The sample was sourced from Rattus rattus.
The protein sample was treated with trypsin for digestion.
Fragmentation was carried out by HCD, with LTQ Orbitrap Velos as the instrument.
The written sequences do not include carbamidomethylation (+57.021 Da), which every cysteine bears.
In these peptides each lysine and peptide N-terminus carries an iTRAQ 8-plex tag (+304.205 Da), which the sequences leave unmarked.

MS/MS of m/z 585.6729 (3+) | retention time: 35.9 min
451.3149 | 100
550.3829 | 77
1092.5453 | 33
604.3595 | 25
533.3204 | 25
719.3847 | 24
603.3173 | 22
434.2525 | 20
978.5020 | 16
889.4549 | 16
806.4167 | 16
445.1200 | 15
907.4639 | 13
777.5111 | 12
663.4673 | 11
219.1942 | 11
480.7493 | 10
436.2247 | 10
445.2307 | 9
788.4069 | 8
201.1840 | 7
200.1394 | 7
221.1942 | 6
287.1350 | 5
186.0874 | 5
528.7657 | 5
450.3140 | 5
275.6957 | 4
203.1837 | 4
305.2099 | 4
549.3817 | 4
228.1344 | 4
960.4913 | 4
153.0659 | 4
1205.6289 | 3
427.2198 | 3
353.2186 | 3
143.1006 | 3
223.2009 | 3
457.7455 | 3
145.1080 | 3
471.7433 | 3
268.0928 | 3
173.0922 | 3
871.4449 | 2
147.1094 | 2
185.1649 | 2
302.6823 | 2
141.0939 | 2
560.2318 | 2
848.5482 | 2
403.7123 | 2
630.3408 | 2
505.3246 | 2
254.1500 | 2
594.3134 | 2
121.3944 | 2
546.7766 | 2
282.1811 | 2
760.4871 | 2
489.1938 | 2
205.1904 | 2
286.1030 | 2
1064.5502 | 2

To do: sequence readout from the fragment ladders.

The 3+ precursor ion, m/z 585.6729, has neutral mass 1753.997 Da.

For the y series, read from the C-terminus and start from water plus a proton (19.018):
y1 451.3149: +432.2971 = K(+304.21)
y2 550.3829: +99.0680 = V
y3 663.4673: +113.0844 = L/I
y4 777.5111: +114.0438 = N
y5 848.5482: +71.0371 = A
Final y -> MH+: 906.46 = an unresolved gap

b-ion ladder, read starting at the N-terminus, from a single proton (1.007):
b1 434.2525: +433.2452 = E with the terminal +304.21
b2 533.3204: +99.0679 = V
b3 604.3595: +71.0391 = A
b4 719.3847: +115.0252 = maybe D
b5 806.4167: +87.0320 = S
b6 907.4639: +101.0472 = T
b7 978.5020: +71.0381 = A
b8 1092.5453: +114.0433 = N
b9 1205.6289: +113.0836 = L/I
Delta (MH+ - H2O - last b): 531.36 = a gap consistent with K(+304.21) + V

Combined: EVA[115.0252 Da]STANLVK. These steps give only the mass of each gap. I and L are not distinguished.

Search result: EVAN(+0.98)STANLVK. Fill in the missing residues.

115.0252 Da is N(+0.98), whose residues add up to 115.027.
Peptide mass: 1754.004 Da (calculated).

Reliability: firm, 99%
Assigned peaks: y1 at 451.3149, y2 at 550.3829, y2^2+ at 275.6957, y3 at 663.4673, y4 at 777.5111, y5 at 848.5482, b1 at 434.2525, b2 at 533.3204, b3 at 604.3595, b4 at 719.3847, b5 at 806.4167, b6 at 907.4639, b7 at 978.5020, b8 at 1092.5453, b9 at 1205.6289, y4-NH3 at 760.4871, b5-H2O at 788.4069, b6-H2O at 889.4549, b7-H2O at 960.4913, a2 at 505.3246, a8 at 1064.5502, int(TA) at 173.0922, int(AN) at 186.0874, int(NL-CO) at 200.1394, int(NL) at 228.1344, int(TAN) at 287.1350, whole tag at 305.2099